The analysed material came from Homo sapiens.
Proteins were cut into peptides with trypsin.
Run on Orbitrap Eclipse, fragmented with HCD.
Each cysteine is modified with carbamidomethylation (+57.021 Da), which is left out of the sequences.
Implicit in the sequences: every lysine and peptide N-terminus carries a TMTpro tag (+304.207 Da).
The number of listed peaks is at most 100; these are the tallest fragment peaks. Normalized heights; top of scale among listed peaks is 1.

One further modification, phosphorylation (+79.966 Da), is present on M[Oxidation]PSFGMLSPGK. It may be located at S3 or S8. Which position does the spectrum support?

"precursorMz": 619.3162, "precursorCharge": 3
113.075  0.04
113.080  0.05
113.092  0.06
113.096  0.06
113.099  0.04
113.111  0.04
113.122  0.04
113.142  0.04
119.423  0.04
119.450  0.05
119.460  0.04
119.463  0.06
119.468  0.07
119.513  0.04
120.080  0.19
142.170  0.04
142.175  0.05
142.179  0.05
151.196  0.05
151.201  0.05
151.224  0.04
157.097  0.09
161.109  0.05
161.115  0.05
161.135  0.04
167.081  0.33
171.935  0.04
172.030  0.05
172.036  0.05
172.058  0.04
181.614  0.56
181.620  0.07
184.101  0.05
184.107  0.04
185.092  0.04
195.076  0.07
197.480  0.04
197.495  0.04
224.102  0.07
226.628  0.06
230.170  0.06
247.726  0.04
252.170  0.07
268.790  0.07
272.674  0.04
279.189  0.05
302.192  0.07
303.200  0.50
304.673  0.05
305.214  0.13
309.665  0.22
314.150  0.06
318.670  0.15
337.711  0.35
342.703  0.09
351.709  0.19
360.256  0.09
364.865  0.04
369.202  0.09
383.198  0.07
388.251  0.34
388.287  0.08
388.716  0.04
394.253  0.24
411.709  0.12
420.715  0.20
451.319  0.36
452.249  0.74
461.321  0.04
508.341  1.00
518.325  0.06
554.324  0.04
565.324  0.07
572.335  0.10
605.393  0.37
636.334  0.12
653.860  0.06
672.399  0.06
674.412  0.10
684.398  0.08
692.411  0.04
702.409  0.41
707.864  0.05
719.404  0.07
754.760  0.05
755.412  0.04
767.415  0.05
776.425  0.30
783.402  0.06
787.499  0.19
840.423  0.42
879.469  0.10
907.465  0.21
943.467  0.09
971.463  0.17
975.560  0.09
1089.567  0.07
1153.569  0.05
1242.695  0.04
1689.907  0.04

Compatible with b3+ at 636.334, b5+ at 840.423 and b6+ at 971.463: S8. Not compatible: S3. Site assignment: S8 (M[Oxidation]PSFGMLS[Phospho]PGK).

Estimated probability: 99%
Fragment matches: immonium F 120.08; PS-CO internal 157.10; PS-H2O internal 167.08; PS internal 185.09; y3++ 303.20; tag ion 305.21; y4-H3PO4++ 337.71; y5-H3PO4++ 394.25; y1+ 451.32; b1+ 452.25; y2+ 508.34; b3-CH4SO+ 572.34; y3+ 605.39; b3+ 636.33; y10-H3PO4++ 653.86; y4-H3PO4+ 674.41; b4-CH4SO+ 719.40; a4+ 755.41; b5-CH4SO+ 776.43; b4+ 783.40; y5-H3PO4+ 787.50; b5+ 840.42; b6-CH4SO+ 907.47; a6+ 943.47; b6+ 971.46; y7-H3PO4+ 975.56; b8-H3PO4+ 1153.57